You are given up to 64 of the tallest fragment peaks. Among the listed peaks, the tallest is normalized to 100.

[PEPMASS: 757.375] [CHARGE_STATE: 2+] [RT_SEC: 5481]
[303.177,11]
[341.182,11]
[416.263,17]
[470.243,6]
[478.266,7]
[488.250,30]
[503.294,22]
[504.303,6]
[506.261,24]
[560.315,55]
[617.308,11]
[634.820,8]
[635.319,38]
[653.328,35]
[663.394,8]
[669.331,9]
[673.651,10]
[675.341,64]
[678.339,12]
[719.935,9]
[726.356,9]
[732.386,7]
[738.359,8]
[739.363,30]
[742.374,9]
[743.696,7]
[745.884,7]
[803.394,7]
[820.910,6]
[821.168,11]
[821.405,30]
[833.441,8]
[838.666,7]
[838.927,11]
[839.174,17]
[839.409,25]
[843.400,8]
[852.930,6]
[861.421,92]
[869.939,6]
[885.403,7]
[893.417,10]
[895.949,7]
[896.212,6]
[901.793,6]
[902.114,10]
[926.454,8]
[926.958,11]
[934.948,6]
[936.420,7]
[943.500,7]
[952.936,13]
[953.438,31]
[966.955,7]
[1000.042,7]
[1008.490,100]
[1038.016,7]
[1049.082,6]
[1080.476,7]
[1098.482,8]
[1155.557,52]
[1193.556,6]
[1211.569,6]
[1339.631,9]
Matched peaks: 303.18 y2+; 341.18 b4-H2O+; 416.26 y3+; 478.27 a5+; 488.25 b5-H2O+; 503.29 y4+; 506.26 b5+; 560.32 y5+; 634.82 y10++; 635.32 b6-H2O+; 653.33 b6+; 669.33 y11-H2O++; 675.34 y6+; 678.34 y11++; 821.41 b7-H2O+; 839.41 b7+; 861.42 y7+; 936.42 b8-H2O+; 1008.49 y8+; 1080.48 b10-H2O+; 1098.48 b10+; 1155.56 y9+; 1193.56 b11-H2O+; 1211.57 b11+; 1339.63 b12+
Match: GTSLFFWDGSLQR
How sure: 99%
Elemental formula: C70H100N18O20
Matched intensity: 65%
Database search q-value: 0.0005
Neutral mass: 1512.735 Da

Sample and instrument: Chemoautotrophic acid mine drainage biofilms grown in laboratory bioreactors with (15NH4)2SO4 as nitrogen source; whole-cell protein extract digested and analysed by LC-MS/MS on an LTQ Orbitrap Velos with Orbitrap MS2. Recorded for this sample: organism: acid mine drainage microbial community; material: biofilm; time: time point 0; setting: laboratory bioreactor, 40 °C, aerobic. Digestion was done with trypsin. Instrument: LTQ Orbitrap Velos; fragmentation: CID.